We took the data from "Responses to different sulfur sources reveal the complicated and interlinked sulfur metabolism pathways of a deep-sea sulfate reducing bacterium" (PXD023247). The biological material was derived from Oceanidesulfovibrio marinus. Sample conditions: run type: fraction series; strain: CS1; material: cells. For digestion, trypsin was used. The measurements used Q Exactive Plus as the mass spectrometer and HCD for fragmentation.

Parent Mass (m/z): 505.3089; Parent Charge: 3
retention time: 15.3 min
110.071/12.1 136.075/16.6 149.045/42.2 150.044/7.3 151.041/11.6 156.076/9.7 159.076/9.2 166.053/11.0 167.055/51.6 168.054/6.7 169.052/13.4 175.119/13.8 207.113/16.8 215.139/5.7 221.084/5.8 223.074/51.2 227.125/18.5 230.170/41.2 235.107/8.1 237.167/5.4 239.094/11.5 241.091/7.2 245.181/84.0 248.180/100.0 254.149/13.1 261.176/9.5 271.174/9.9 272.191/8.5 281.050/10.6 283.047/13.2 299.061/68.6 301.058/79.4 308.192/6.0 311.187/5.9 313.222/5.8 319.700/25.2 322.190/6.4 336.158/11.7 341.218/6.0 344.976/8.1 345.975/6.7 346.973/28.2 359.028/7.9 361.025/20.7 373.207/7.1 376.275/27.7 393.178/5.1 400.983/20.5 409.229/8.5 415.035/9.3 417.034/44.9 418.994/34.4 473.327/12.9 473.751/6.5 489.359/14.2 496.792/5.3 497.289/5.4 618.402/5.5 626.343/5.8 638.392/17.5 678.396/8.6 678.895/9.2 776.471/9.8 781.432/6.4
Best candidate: (tmt)-QREPLTSPK(tmt)
Conf.: probable, 90%
Could also be: none found
Modified residues: a TMT 6/10/11-plex tag on the N-terminus and a TMT 6/10/11-plex tag on K9
Elemental formula: C61[13C]8H118N16[15N]2O19
Calculated mass: 1512.9030 Da
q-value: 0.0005
Precursor neutral mass: 1512.905 Da
Residues the ladder does not order: Q1-E3, P4-S7
Interpreted peaks: y1 = 376.275; y2 = 473.327; y2(2+) = 237.167; b3(2+) = 322.190; b3-17 = 626.343; intact tag = 230.170